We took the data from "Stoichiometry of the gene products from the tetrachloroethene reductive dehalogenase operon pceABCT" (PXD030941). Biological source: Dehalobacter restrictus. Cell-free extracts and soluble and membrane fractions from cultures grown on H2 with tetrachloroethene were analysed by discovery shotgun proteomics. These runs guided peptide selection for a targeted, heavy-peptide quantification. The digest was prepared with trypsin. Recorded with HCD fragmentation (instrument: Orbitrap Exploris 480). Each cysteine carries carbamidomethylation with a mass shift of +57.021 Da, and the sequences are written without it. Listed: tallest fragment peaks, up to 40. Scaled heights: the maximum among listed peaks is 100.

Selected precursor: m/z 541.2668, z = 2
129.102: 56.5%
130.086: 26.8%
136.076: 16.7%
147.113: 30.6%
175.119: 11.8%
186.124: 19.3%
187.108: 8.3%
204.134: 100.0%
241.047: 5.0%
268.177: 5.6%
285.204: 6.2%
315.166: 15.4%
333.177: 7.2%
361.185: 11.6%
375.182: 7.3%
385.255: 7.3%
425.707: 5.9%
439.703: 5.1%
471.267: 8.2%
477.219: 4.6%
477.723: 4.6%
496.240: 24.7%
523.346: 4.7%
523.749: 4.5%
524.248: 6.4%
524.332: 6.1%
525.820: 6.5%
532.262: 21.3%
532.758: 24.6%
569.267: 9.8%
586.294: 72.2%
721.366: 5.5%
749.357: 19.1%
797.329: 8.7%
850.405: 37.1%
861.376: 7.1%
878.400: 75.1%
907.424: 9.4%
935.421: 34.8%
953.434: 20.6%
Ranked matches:
1) KRGEDYEGK	99%
Mods: none; Elemental formula: C45H72N14O17; Precursor error: -0.9 ppm; Matched intensity: 91%; Cleavages seen: 7 of 8; Residues whose order the peaks leave open: G3-E4
Ions assigned:
ion	m/z
y1	147.113
y2	204.134
y3	333.177
y4	496.240
y7	797.329
y8	953.434
y8(2+)	477.219
b2	285.204
b4	471.267
b5	586.294
b6	749.357
b6(2+)	375.182
b7	878.400
b7(2+)	439.703
b8	935.421
y1-18	129.102
y1-17	130.086
y2-18	186.124
y2-17	187.108
y3-18	315.166
b2-17	268.177
b5-17	569.267
b7-17	861.376
a6	721.366
a7	850.405
a8	907.424
precursor-18(2+)	532.262
precursor-17(2+)	532.758
imm. Y	136.076
y8(2+) isotope	477.723